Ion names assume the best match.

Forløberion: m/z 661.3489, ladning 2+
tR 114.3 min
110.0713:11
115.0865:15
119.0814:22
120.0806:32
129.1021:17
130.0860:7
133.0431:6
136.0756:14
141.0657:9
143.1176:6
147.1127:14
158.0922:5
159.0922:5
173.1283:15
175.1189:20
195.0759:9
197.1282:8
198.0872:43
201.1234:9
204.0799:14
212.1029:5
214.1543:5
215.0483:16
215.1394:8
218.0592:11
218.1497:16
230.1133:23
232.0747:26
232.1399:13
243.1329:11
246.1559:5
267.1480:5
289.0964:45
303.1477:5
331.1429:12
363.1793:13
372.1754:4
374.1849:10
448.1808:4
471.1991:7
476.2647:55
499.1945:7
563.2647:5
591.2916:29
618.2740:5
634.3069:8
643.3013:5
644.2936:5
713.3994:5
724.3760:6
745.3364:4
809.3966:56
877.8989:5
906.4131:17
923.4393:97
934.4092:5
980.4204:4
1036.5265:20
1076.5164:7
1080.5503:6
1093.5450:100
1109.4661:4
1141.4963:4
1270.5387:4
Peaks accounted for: 175.1189 y1; 724.3760 y6; 1080.5503 y9; 158.0922 y1-NH3; 214.1543 a2; 120.0806 imm. F
First choice: QIDLQFSFAPR - 0.65
Observed mass: 1320.683 Da

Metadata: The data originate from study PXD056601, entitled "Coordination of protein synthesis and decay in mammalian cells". Organism: Mus musculus. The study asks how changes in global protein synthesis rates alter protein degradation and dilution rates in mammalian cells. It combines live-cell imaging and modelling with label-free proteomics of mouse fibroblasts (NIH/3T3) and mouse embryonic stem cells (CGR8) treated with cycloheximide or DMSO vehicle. Protein cleavage by trypsin. Which instrument and fragmentation? Orbitrap Exploris 480 and HCD.